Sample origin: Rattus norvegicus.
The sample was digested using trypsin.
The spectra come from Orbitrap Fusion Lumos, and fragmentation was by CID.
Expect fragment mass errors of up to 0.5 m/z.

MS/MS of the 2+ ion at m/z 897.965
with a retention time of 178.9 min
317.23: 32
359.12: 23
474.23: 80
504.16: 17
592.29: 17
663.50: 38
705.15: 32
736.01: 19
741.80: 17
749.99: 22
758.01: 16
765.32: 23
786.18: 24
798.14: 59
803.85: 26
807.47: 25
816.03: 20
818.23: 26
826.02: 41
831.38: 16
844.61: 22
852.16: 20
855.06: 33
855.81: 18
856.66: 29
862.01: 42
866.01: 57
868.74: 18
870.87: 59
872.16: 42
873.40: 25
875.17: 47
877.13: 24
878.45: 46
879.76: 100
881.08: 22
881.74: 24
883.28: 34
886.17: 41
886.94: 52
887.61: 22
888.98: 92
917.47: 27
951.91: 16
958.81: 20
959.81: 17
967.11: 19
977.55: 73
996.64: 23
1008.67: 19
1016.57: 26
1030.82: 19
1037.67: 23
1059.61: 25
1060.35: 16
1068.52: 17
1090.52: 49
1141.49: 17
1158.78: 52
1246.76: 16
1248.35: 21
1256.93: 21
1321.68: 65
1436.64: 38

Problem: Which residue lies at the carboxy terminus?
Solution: R, that is, arginine.

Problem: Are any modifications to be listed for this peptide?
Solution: Yes, it is modified: a TMT 6/10/11-plex tag on the N-terminus and carbamidomethylation on C9.

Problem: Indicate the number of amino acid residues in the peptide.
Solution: Residues: 13.

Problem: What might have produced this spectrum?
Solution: (+229.16)-EDYQLVILC(+57.02)DAAR
Conf.: confident, 99%

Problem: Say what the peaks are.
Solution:
m/z 888.98: precursor-H2O(2+)
m/z 474.23: b_2
m/z 977.55: b_6
m/z 1321.68: y_11
m/z 1158.78: y_10
m/z 1090.52: b_7
m/z 878.45: b_5
m/z 1436.64: y_12
m/z 317.23: y_3
m/z 705.15: y_6
m/z 917.47: y_8
m/z 765.32: b_4
m/z 359.12: b_1
m/z 592.29: y_5

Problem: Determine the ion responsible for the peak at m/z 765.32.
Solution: You are looking at b_4 at m/z 765.32, which corresponds to the first 4 residues (EDYQ), charge 1+.

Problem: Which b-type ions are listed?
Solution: b1, b2, b4, b5, b6 and b7.